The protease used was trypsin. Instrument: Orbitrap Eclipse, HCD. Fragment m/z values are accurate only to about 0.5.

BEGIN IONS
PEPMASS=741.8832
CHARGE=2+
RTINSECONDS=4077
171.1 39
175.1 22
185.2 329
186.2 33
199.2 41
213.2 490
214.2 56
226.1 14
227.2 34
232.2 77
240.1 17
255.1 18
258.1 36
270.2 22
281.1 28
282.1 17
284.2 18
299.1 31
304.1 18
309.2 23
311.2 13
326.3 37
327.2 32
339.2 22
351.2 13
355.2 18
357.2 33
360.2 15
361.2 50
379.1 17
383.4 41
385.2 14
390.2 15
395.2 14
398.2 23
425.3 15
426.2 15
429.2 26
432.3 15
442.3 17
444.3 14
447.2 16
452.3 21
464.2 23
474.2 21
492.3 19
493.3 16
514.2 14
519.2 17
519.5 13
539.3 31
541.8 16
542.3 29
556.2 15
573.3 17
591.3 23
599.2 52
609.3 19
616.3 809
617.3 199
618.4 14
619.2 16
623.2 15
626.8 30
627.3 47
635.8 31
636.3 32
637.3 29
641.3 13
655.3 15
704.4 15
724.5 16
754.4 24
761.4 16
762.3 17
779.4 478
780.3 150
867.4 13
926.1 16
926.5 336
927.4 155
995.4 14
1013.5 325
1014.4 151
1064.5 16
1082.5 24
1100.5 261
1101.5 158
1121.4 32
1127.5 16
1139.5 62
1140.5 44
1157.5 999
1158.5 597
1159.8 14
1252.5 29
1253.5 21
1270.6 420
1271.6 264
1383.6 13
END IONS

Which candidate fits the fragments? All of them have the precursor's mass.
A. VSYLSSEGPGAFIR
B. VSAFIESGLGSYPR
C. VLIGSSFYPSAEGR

VLIGSSFYPSAEGR, candidate C. How many b and y ions does each candidate match? 3 for A, 4 for B and 20 for C.

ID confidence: very high, 99%
Assignments: 175.1 (y1 +R); 232.2 (y2 +G); 361.2 (y3 +E); 616.3 (y6 +PSA); 779.4 (y7 +Y); 926.5 (y8 +F); 1013.5 (y9 +S); 1100.5 (y10 +S); 1157.5 (y11 +G); 1270.6 (y12 +I); 635.8 (y12++); 213.2 (b2 +VL); 326.3 (b3 +I); 383.4 (b4 +G); 599.2 (y6-NH3); 1082.5 (y10-H2O); 1139.5 (y11-H2O); 1252.5 (y12-H2O); 309.2 (b3-NH3); 452.3 (b5-H2O); 539.3 (b6-H2O); 185.2 (a2); 617.3 (y6 isotope); 780.3 (y7 isotope); 927.4 (y8 isotope); 1014.4 (y9 isotope); 1101.5 (y10 isotope); 1158.5 (y11 isotope); 1271.6 (y12 isotope)